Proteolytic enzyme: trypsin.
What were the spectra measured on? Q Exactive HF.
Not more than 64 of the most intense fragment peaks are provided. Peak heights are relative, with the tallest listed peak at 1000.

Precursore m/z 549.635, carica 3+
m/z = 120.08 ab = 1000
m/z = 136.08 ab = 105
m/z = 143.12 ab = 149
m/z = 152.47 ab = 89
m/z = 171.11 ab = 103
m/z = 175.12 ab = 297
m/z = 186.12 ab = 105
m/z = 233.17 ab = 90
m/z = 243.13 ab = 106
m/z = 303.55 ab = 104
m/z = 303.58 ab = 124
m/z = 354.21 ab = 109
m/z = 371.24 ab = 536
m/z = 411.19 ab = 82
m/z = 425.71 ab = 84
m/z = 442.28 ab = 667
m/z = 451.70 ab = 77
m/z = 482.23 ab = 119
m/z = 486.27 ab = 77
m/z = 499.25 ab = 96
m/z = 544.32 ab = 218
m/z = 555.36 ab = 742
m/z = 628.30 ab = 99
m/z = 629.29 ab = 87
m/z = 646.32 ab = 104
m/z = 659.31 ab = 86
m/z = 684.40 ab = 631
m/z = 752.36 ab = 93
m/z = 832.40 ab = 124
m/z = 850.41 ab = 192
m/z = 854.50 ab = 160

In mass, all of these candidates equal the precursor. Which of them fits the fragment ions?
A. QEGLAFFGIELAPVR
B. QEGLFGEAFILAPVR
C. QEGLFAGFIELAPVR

Select A (QEGLAFFGIELAPVR).

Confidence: 99%
Peaks accounted for: 175.12 [y1 +R], 371.24 [y3 +PV], 186.12 [y3(2+)], 442.28 [y4 +A], 555.36 [y5 +L], 684.40 [y6 +E], 854.50 [y8 +GI], 499.25 [b5], 646.32 [b6 +F], 850.41 [b8 +FG], 354.21 [y3-NH3], 411.19 [b4-NH3], 482.23 [b5-NH3], 628.30 [b6-H2O], 629.29 [b6-NH3], 832.40 [b8-H2O], 143.12 [internal GL-CO], 171.11 [internal GL], 243.13 [internal IE], 120.08 [imm F]